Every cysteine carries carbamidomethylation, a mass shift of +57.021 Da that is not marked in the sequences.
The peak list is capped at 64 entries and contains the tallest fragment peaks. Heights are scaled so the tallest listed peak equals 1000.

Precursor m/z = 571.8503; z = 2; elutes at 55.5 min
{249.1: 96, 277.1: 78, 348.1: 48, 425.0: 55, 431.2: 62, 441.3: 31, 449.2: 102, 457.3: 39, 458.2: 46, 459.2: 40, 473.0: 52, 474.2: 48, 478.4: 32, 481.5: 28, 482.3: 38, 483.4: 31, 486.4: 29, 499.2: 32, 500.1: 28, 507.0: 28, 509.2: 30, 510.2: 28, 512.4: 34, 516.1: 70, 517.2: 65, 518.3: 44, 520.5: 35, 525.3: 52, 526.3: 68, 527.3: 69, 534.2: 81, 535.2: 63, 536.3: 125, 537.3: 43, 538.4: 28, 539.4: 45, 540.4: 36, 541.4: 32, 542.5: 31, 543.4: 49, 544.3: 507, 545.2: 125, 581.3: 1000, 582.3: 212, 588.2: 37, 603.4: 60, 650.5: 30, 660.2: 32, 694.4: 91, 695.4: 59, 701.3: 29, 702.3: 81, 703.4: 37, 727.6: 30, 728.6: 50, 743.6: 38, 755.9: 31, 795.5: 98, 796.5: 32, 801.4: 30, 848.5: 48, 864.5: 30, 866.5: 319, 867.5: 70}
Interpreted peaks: 581.3 (y5), 694.4 (y6 +L), 795.5 (y7 +T), 866.5 (y8 +A), 277.1 (b2 +YI), 348.1 (b3 +A), 449.2 (b4 +T), 848.5 (y8-18), 431.2 (b4-18), 544.3 (b5-18), 249.1 (a2), 534.2 (a5), 545.2 (b5-18 isotope), 582.3 (y5 isotope), 796.5 (y7 isotope), 867.5 (y8 isotope)
Candidate: YIATLPPLVR
Certainty: 0.90
Modified residues: none
Mass error: +0.1 ppm
Matched intensity: 59%
Backbone bonds with an ion: 4 of 9
Organism: Trypanosoma cruzi
Precursor neutral mass: 1141.686 Da
Order not shown by the fragments: Y1-I2, P6-R10

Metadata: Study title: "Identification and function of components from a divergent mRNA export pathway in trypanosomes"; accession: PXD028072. The sample originates from Trypanosoma cruzi Dm28c. The sample: strain: Dm28c; genotype: wild type. Proteolysis was carried out with trypsin. Acquired on LTQ Orbitrap XL ETD. MS2 resolution: low (0.5 m/z tolerance).